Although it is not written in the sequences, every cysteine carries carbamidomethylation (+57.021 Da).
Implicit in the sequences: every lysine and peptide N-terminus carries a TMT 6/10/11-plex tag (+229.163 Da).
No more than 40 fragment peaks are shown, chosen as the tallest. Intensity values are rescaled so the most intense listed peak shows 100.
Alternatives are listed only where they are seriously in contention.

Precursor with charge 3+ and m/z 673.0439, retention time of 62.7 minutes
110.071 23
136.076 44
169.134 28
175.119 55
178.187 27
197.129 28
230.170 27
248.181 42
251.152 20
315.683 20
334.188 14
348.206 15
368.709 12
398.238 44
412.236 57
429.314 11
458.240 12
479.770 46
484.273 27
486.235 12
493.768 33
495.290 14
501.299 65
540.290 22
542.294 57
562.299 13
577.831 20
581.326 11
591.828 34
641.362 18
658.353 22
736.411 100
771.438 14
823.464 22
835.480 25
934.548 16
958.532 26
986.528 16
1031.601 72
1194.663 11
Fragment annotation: 175.119: y1 +R, 540.290: y4 +HLD, 736.411: y6 +PV, 368.709: y6^2, 835.480: y7 +V, 934.548: y8 +V, 1031.601: y9 +P, 1194.663: y10 +Y, 501.299: b2 +RD, 251.152: b2^2, 348.206: b4^2 +PP, 823.464: b5 +Q, 412.236: b5^2, 986.528: b6 +Y, 493.768: b6^2, 542.294: b7^2 +P, 591.828: b8^2 +V, 641.362: b9^2 +V, 484.273: b2-17, 581.326: b3-17, 958.532: a6, 169.134: int. PV-28, 197.129: int. PV, 334.188: int. PVH, 486.235: int. PPQY, 562.299: int. PVHLD, 110.071: Imm-H, 136.076: Imm-Y, 230.170: intact tag
Peptide matches:
#1 RDPPQYPVVPVHLDR [firm]
Modifications: only the fixed ones
Chemical formula: C89[13C]4H146N25[15N]O24
Monoisotopic mass: 2016.1108 Da
Precursor mass error: -0.5 ppm
Explained intensity: 77%
Bonds covered: 9 of 14
Protein: Non-secretory ribonuclease (RNASE2, P10153)
Species: Homo sapiens
Neutral mass: 2016.110 Da
Residues whose order the peaks leave open: R1-D2, P10-V11, H12-D14

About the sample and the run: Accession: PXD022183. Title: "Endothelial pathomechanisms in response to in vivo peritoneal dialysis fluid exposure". The biological source of the sample is Homo sapiens. Proteolysis: trypsin. For these measurements the instrument was Q Exactive and fragmentation was done by HCD.